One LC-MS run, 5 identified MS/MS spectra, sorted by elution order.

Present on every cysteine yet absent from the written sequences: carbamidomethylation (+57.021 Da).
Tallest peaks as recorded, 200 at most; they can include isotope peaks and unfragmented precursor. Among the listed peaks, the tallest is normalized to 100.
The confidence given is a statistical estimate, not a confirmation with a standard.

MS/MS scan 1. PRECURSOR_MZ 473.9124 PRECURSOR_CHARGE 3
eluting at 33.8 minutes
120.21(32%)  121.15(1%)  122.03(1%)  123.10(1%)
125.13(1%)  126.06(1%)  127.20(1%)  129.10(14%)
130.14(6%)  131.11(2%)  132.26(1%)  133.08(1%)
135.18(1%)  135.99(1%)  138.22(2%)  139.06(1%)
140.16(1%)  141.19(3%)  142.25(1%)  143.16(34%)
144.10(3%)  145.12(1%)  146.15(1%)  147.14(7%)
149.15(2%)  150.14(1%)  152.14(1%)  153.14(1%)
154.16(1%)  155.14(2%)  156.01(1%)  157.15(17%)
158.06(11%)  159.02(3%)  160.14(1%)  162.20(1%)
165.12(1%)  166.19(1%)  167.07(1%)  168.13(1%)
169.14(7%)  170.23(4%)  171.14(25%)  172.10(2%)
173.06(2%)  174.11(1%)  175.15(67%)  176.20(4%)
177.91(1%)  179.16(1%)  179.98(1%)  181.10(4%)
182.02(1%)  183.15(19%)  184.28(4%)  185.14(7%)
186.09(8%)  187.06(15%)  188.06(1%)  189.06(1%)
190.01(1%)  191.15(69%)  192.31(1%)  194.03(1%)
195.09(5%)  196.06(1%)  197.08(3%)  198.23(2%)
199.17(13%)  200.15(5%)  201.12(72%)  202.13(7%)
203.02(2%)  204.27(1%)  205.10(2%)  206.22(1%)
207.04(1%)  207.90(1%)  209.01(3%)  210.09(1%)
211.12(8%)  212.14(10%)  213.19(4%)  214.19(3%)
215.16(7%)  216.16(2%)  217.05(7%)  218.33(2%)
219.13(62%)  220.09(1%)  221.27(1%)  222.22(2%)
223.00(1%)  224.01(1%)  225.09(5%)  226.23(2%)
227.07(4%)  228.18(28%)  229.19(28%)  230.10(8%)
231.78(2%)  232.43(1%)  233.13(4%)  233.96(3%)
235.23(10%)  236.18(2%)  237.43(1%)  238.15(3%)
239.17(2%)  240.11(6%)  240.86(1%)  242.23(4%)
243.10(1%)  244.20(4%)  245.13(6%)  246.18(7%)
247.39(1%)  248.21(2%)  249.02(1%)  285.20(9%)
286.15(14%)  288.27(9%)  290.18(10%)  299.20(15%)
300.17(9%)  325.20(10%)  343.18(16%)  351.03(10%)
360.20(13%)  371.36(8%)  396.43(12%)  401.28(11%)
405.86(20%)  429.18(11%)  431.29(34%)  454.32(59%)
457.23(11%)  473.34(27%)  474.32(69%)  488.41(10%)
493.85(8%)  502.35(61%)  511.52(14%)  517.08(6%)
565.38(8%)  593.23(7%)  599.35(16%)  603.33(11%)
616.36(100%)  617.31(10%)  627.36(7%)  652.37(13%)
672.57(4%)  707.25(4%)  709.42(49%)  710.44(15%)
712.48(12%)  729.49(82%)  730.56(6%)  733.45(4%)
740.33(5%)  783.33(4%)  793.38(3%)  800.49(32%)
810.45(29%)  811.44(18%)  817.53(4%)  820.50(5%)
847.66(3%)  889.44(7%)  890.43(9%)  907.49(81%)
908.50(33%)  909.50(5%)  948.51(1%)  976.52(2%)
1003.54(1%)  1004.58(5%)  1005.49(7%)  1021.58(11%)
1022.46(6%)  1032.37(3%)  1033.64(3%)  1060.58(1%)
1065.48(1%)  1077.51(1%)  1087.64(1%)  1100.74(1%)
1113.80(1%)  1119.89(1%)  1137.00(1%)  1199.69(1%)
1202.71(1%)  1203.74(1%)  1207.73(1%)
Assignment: VEGLNPTGSFKDR - confident, 99%
Chemical formula: C61H98N18O21
Intensity explained: 32%
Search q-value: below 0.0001
Stretches of unproven order: V1-G3, F10-K11
Peak annotations:
m/z 175.15: y1+
m/z 290.18: y2+
m/z 565.38: y4+
m/z 652.37: y5+
m/z 709.42: y6+
m/z 810.45: y7+
m/z 405.86: y7++
m/z 907.49: y8+
m/z 454.32: y8++
m/z 1021.58: y9+
m/z 511.52: y9++
m/z 286.15: b3+
m/z 157.15: y1-H2O+
m/z 401.28: y3-NH3+
m/z 890.43: y8-NH3+
m/z 211.12: b2-H2O+
m/z 201.12: a2+
m/z 120.21: imm F
m/z 710.44: y6+ isotope
m/z 811.44: y7+ isotope
m/z 908.50: y8+ isotope
m/z 1022.46: y9+ isotope

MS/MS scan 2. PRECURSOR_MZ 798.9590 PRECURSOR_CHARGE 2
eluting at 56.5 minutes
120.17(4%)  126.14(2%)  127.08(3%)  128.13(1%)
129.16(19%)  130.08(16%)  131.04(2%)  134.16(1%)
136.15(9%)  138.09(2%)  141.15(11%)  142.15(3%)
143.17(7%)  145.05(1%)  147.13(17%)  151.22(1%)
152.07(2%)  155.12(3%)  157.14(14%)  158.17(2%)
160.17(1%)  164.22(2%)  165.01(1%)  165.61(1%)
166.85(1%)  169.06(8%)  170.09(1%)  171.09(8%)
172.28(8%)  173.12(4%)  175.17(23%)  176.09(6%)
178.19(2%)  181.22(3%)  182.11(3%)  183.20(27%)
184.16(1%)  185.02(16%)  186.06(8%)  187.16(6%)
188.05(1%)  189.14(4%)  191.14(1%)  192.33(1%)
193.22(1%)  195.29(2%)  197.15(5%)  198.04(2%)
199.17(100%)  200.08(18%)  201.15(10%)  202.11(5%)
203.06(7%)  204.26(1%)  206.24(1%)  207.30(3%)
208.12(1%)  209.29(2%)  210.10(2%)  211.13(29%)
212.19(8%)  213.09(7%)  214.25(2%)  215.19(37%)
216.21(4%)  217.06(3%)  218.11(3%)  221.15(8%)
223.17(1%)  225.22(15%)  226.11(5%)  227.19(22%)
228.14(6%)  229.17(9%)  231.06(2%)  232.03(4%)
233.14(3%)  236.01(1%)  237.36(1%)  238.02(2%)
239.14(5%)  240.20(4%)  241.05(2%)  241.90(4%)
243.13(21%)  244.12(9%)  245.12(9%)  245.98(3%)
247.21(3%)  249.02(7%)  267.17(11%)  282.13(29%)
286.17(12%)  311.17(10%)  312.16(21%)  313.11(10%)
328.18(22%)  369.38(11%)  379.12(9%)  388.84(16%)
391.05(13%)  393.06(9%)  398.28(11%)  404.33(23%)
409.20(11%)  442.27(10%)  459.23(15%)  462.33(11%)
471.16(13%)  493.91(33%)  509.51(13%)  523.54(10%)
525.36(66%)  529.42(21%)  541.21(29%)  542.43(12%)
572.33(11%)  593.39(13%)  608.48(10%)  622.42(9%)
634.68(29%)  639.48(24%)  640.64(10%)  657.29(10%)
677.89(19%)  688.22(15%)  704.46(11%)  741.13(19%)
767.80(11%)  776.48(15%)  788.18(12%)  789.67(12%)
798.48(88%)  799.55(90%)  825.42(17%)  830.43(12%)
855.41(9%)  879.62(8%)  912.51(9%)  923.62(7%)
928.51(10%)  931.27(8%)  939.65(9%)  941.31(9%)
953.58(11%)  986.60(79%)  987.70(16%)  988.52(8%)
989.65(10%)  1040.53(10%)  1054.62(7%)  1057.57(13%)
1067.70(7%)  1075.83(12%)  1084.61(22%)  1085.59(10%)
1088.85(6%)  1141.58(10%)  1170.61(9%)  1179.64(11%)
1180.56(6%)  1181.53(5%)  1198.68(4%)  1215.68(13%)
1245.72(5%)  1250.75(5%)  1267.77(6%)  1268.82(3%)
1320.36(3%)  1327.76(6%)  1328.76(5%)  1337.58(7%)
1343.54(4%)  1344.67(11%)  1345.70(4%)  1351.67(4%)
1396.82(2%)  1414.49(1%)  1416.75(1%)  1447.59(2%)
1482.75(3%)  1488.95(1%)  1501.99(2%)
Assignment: ELSPLAPLHNPPAIK - confident, 99%
Chemical formula: C74H121N19O20
Intensity explained: 27%
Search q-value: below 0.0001
Stretches of unproven order: E1-L2, P7-L8, P11-I14
Peak annotations:
m/z 147.13: y1+
m/z 525.36: y5+
m/z 639.48: y6+
m/z 776.48: y7+
m/z 388.84: y7++
m/z 986.60: y9+
m/z 493.91: y9++
m/z 1057.57: y10+
m/z 529.42: y10++
m/z 1170.61: y11+
m/z 1267.77: y12+
m/z 634.68: y12++
m/z 677.89: y13++
m/z 243.13: b2+
m/z 129.16: y1-H2O+
m/z 622.42: y6-NH3+
m/z 1250.75: y12-NH3+
m/z 225.22: b2-H2O+
m/z 312.16: b3-H2O+
m/z 409.20: b4-H2O+
m/z 593.39: b6-H2O+
m/z 1054.62: b10-H2O+
m/z 215.19: a2+
m/z 640.64: y6+ isotope
m/z 987.70: y9+ isotope
m/z 1268.82: y12+ isotope

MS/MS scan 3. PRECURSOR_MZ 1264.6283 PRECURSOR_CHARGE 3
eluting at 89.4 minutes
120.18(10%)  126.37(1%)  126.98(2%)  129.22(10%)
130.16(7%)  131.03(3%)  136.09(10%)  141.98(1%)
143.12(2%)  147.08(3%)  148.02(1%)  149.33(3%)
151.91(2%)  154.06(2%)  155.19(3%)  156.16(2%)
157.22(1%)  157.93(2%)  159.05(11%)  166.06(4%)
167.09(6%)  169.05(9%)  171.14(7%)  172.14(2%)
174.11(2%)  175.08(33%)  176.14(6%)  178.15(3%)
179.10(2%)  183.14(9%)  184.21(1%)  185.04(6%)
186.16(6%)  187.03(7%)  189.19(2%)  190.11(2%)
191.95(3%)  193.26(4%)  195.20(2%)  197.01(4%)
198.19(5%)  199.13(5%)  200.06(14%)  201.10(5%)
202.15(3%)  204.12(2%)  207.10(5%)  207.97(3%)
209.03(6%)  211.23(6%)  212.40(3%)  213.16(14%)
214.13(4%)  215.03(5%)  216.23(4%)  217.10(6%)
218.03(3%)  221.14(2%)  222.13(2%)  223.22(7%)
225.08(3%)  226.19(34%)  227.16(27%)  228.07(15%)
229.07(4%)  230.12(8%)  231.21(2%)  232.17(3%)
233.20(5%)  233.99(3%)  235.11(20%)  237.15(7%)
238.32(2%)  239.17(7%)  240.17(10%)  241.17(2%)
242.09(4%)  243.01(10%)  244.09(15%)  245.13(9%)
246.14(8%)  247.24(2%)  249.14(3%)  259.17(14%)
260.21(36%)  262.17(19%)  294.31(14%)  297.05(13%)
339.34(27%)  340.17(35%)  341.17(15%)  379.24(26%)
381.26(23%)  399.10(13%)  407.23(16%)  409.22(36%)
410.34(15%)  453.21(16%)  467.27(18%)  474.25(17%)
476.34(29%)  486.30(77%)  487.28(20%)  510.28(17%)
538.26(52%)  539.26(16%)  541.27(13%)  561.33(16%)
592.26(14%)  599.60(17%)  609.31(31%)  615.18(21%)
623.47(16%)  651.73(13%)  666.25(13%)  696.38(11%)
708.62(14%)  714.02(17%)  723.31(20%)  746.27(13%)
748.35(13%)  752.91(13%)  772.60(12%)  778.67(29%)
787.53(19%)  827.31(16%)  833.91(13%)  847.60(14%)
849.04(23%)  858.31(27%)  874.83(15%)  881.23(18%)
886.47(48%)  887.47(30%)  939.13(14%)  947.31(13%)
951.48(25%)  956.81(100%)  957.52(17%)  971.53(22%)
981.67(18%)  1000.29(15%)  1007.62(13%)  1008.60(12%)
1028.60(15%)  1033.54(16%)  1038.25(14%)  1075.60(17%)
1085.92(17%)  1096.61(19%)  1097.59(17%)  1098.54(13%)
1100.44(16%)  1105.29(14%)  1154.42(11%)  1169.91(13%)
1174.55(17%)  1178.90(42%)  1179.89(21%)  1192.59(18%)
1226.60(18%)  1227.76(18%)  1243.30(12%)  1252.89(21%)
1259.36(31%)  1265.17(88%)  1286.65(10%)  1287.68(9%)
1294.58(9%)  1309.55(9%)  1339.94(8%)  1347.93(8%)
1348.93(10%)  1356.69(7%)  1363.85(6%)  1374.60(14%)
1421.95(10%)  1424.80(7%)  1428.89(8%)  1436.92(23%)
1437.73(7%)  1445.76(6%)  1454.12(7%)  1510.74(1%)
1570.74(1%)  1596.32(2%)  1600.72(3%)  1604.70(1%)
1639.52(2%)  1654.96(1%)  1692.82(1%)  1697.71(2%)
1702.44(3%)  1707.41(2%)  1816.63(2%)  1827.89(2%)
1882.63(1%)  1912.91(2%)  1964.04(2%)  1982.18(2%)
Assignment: FSGTSPDGHLVEFVEYDPQIHPFLVGTQAHPELK - probable, 90%
Chemical formula: C175H255N43O52
Intensity explained: 23%
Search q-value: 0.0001
Stretches of unproven order: F1-S2, G3-H9, L10-V11, E12-F13, V14-D17, P18-I20, L24-A29
Peak annotations:
m/z 147.08: y1+
m/z 260.21: y2+
m/z 195.20: y3++
m/z 486.30: y4+
m/z 623.47: y5+
m/z 1192.59: y11+
m/z 1339.94: y12+
m/z 1436.92: y13+
m/z 787.53: y14++
m/z 956.81: y17++
m/z 1347.93: y23++
m/z 1454.12: y25++
m/z 235.11: b2+
m/z 886.47: b9+
m/z 1374.60: b13+
m/z 1178.90: b21++
m/z 1702.44: b31++
m/z 129.22: y1-H2O+
m/z 217.10: b2-H2O+
m/z 1356.69: b13-H2O+
m/z 207.10: a2+
m/z 971.53: a10+
m/z 120.18: imm F
m/z 136.09: imm Y
m/z 487.28: y4+ isotope
m/z 887.47: b9+ isotope
m/z 1437.73: y13+ isotope

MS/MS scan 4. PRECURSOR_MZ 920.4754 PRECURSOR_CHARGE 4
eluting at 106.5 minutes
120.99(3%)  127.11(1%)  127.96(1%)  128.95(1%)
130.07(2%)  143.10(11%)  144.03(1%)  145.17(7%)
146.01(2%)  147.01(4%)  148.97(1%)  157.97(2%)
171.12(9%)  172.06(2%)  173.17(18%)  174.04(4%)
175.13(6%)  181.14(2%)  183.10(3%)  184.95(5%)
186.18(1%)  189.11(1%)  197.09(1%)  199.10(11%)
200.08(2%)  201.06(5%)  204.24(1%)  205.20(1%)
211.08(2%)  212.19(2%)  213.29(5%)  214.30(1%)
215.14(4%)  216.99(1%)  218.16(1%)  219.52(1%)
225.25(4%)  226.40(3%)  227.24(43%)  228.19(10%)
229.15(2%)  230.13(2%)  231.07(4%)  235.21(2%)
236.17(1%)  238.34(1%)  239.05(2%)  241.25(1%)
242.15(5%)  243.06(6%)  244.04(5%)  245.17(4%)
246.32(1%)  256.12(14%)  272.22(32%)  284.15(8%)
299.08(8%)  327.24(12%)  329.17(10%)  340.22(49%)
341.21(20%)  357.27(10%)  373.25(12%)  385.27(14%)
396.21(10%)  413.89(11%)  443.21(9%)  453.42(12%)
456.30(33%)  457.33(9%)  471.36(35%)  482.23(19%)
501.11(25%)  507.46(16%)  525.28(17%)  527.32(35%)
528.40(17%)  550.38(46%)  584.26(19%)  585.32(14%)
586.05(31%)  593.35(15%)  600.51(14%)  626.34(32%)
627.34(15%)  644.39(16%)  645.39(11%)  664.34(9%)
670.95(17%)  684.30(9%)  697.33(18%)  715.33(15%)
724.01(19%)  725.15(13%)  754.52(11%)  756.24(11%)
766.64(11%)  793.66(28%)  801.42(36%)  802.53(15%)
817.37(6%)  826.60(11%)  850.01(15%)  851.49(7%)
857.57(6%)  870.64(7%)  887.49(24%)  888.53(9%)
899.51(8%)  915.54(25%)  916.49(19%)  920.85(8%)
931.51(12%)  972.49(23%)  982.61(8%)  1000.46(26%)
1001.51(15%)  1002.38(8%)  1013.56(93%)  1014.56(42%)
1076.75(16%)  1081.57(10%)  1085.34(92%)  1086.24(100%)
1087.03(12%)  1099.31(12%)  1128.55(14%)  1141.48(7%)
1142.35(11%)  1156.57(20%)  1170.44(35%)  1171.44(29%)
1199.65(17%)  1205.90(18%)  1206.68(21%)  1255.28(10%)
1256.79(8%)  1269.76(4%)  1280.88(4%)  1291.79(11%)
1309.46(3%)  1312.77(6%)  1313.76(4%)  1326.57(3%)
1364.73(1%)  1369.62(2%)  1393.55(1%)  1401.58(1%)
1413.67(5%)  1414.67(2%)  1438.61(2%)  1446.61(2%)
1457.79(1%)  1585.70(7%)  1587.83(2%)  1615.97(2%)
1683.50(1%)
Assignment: TATAEAVAGDIVAVAGIPEIMIGDTLADPDHAHALPR - confident, 99%
Chemical formula: C160H260N44O53S
Intensity explained: 52%
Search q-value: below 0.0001
Stretches of unproven order: T1-A2, T3-V7, G9-D10, P18-I20, G23-D24
Peak annotations:
m/z 175.13: y1+
m/z 272.22: y2+
m/z 385.27: y3+
m/z 456.30: y4+
m/z 593.35: y5+
m/z 664.34: y6+
m/z 801.42: y7+
m/z 916.49: y8+
m/z 1013.56: y9+
m/z 507.46: y9++
m/z 1128.55: y10+
m/z 1199.65: y11+
m/z 600.51: y11++
m/z 1312.77: y12+
m/z 1413.67: y13+
m/z 1585.70: y15+
m/z 850.01: y16++
m/z 915.54: y17++
m/z 1085.34: y20++
m/z 724.01: y20+++
m/z 1141.48: y21++
m/z 1170.44: y22++
m/z 1205.90: y23++
m/z 1255.28: y24++
m/z 173.17: b2+
m/z 644.39: b7+
m/z 715.33: b8+
m/z 887.49: b10+
m/z 1000.46: b11+
m/z 550.38: b12++
m/z 586.05: b13++
m/z 1269.76: b14+
m/z 899.51: y8-NH3+
m/z 256.12: b3-H2O+
m/z 327.24: b4-H2O+
m/z 527.32: b6-H2O+
m/z 626.34: b7-H2O+
m/z 697.33: b8-H2O+
m/z 1081.57: b12-H2O+
m/z 145.17: a2+
m/z 972.49: a11+ or y18++
m/z 457.33: y4+ isotope
m/z 627.34: b7-H2O+ isotope
m/z 802.53: y7+ isotope
m/z 888.53: b10+ isotope
m/z 1001.51: b11+ isotope
m/z 1014.56: y9+ isotope
m/z 1313.76: y12+ isotope
m/z 1414.67: y13+ isotope

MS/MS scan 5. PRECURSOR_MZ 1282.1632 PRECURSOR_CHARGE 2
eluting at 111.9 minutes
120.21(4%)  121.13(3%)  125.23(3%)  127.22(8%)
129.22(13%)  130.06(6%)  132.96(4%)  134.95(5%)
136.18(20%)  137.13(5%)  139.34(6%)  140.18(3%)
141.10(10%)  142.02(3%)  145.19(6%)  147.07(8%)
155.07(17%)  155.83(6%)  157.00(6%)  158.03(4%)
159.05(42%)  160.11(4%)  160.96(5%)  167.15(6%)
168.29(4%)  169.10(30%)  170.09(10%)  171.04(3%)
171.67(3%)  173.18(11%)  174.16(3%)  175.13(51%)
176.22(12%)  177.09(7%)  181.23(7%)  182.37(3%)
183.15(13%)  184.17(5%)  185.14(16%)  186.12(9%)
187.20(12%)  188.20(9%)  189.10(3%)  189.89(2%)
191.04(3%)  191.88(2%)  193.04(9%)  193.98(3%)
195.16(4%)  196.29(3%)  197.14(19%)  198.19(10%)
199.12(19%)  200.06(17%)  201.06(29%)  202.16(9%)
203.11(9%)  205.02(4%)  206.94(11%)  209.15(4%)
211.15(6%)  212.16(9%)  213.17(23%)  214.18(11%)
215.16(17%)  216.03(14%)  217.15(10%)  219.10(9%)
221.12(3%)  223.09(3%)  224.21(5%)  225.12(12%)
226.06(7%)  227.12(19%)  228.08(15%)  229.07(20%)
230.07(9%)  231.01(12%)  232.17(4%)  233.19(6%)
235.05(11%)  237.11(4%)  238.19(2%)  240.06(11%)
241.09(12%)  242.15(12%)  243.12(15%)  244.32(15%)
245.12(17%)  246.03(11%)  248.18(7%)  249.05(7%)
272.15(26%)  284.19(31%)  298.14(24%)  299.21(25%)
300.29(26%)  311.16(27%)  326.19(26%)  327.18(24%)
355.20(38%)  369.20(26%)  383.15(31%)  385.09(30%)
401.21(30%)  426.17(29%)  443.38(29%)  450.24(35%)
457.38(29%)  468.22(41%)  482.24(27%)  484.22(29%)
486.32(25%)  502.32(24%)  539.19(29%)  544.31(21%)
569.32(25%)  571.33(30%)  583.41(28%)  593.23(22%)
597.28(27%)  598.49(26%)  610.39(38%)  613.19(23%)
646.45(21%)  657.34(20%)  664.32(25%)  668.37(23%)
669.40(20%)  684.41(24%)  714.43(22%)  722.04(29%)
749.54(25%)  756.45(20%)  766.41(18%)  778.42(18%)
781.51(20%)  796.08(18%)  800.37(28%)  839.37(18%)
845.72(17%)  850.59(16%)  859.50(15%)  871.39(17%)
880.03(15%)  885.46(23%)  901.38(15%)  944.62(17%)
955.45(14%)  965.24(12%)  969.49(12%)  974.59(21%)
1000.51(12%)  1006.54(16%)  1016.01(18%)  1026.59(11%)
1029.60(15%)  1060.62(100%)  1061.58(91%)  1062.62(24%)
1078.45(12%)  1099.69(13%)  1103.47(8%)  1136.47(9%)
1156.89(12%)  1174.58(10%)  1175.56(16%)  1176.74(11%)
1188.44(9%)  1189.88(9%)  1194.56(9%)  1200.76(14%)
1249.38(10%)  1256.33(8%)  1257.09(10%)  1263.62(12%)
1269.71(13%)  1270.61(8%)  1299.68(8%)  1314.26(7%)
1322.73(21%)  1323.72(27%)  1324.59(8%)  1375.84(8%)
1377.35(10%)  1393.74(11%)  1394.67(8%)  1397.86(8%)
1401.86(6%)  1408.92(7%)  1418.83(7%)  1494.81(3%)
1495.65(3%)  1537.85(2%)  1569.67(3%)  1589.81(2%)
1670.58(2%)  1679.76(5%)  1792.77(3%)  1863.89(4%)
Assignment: GAAEAELGWIATAFDPSVLTIGFAR - probable, 90%
Chemical formula: C118H179N29O35
Intensity explained: 14%
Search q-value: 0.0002
Stretches of unproven order: G1-A2, A3-W9, I10-A11, P16-L19, T20-I21, G22-A24
Peak annotations:
m/z 175.13: y1+
m/z 450.24: y4+
m/z 664.32: y6+
m/z 1060.62: y10+
m/z 1175.56: y11+
m/z 1322.73: y12+
m/z 1393.74: y13+
m/z 1494.81: y14+
m/z 129.22: b2+
m/z 885.46: b9+
m/z 859.50: y8-NH3+
m/z 1375.84: y13-H2O+
m/z 311.16: b4-H2O+
m/z 120.21: imm F
m/z 159.05: imm W
m/z 1176.74: y11+ isotope
m/z 1394.67: y13+ isotope

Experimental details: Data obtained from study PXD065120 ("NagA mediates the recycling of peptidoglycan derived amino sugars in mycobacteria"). Organism: Mycolicibacterium smegmatis. The sample: material: whole cells; medium: Middlebrook 7H9; time: mid-exponential phase (OD600 0.8); genotype: wild type. The proteins underwent trypsin digestion. Recorded on Orbitrap Fusion. Fragment tolerance: 0.5 m/z.